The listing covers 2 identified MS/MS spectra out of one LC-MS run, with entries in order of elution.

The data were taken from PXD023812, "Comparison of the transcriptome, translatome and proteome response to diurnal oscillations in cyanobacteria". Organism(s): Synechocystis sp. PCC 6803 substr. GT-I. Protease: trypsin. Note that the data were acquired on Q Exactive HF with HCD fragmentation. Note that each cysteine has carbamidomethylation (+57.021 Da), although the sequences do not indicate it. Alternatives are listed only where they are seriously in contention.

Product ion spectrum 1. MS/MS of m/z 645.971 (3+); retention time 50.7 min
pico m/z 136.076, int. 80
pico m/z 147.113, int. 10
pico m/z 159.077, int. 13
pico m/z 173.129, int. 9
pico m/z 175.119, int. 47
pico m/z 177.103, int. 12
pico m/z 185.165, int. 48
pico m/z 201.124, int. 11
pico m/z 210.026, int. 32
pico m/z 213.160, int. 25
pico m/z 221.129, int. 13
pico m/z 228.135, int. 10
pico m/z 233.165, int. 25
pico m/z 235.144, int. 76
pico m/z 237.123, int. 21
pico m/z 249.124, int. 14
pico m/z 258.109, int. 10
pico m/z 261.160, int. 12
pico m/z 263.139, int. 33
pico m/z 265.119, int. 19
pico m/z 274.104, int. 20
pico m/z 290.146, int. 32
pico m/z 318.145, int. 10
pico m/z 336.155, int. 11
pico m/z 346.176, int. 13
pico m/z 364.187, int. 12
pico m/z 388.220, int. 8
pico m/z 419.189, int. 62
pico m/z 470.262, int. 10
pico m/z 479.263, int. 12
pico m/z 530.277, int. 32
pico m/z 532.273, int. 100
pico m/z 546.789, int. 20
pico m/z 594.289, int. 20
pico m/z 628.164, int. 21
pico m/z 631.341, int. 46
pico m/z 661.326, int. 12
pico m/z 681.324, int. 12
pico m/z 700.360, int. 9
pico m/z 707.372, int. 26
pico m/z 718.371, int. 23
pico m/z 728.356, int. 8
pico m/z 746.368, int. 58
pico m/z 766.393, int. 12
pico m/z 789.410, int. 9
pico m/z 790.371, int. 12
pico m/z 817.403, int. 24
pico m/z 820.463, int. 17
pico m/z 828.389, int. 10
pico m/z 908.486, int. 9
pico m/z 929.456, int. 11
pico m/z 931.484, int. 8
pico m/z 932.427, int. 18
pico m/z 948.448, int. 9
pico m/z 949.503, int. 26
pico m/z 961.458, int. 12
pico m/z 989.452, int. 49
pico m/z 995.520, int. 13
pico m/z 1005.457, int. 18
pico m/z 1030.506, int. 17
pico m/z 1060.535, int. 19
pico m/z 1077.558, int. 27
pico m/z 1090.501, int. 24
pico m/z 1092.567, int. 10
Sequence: YVTYATFTGDAS[Formyl]VLEDR
Confidence in the match: strong
From protein: C-phycocyanin beta subunit (cpcB, Q54714); Protein's organism: Synechocystis sp.; Stretches of unproven order: Y1-V2, Y4-F7
Ion assignments: imm Y at 136.076, internal TG at 159.077, internal VT-CO at 173.129, y1 at 175.119, internal VL-CO at 185.165, internal VT at 201.124, internal VL at 213.160, internal TF-CO at 221.129, a2 at 235.144, internal TY-CO at 237.123, internal TF at 249.124, b2 at 263.139, internal TY at 265.119, internal TGD at 274.104, y2 at 290.146, internal TYA-H2O at 318.145, internal TYA at 336.155, b3-H2O at 346.176, b3 at 364.187, y3 at 419.189, y4 at 532.273, y5 at 631.341, b6-H2O at 681.324, y6-H2O at 728.356, y6 at 746.368, y7 at 817.403, b7-H2O at 828.389, y8 at 932.427, y9 at 989.452, y10 at 1090.501

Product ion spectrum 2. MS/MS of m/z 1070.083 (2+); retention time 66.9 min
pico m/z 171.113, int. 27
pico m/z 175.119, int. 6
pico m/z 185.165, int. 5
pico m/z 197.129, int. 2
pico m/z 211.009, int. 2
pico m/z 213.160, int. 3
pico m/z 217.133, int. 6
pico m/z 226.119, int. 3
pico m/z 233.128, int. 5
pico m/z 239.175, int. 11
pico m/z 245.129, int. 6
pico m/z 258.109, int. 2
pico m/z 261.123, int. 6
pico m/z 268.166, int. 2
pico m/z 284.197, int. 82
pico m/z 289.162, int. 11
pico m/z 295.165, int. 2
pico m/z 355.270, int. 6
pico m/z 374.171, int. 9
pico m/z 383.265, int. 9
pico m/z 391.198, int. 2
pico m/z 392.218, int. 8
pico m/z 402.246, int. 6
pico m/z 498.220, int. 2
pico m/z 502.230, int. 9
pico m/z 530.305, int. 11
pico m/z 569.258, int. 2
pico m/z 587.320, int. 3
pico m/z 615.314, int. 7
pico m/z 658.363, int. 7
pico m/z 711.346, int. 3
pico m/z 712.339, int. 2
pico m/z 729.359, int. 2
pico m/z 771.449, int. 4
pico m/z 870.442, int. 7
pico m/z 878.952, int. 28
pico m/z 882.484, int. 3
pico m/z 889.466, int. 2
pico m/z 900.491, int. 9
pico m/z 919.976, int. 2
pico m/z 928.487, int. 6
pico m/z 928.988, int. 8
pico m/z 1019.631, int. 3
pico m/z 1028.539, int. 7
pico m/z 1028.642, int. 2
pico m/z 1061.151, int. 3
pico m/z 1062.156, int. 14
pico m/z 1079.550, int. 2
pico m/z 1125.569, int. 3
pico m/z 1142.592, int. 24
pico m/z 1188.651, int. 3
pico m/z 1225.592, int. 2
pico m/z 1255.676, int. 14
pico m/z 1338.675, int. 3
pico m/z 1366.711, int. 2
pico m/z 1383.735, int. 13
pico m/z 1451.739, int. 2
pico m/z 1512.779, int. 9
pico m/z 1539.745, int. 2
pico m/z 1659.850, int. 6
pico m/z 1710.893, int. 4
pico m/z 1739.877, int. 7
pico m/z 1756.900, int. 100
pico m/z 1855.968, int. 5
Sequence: AVIVPFEQLNQT[Formyl]LQQINR
Confidence in the match: strong
From protein: Phycobilisome 32.1 kDa linker polypeptide, phycocyanin-associated, rod 1 (cpcC1, P73203); Protein's organism: Synechocystis sp.; Stretches of unproven order: A1-V2, N10-Q11
Ion assignments: b2 at 171.113, y1 at 175.119, internal VI-CO at 185.165, internal VP at 197.129, internal VI at 213.160, internal PF-CO at 217.133, internal PF at 245.129, internal EQ at 258.109, b3 at 284.197, y2 at 289.162, a4 at 355.270, internal PFE at 374.171, b4 at 383.265, y3 at 402.246, internal PFEQ at 502.230, y4 at 530.305, internal PFEQL at 615.314, y5 at 658.363, internal PFEQLN at 729.359, y6 at 771.449, y14-NH3^2+ at 870.442, y14^2+ at 878.952, y7-H2O at 882.484, y7 at 900.491, y15-NH3^2+ at 919.976, y15^2+ at 928.487, y15^2+ 13C at 928.988, y9-NH3 at 1125.569, y9 at 1142.592, y10 at 1255.676, y11-NH3 at 1366.711, y11 at 1383.735, y12 at 1512.779, y13 at 1659.850, y14-NH3 at 1739.877, y14 at 1756.900, y15 at 1855.968